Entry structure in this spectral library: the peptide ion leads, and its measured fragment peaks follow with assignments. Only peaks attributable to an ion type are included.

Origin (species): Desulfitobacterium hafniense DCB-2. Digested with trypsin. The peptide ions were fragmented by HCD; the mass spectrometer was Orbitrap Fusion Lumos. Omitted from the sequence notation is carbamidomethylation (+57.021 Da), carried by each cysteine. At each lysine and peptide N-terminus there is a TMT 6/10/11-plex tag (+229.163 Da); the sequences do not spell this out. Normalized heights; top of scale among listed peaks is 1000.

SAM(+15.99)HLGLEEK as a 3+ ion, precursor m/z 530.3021
110.072  1000 "imm. H"
230.172  578 "cleaved tag"
317.205  65 "b1"
336.674  263 "b4++"
376.279  537 "y1"
388.243  325 "b2"
421.727  123 "b6++"
471.281  515 "b3-CH4SO"
505.323  268 "y2"
535.280  539 "b3"
608.341  222 "b4-CH4SO"
616.355  67 "y3-H2O"
634.367  387 "y3"
644.345  56 "a4"
672.340  204 "b4"
747.451  176 "y4"
786.462  53 "y5-H2O"
804.473  739 "y5"
917.559  127 "y6"
Probability correct: 0.99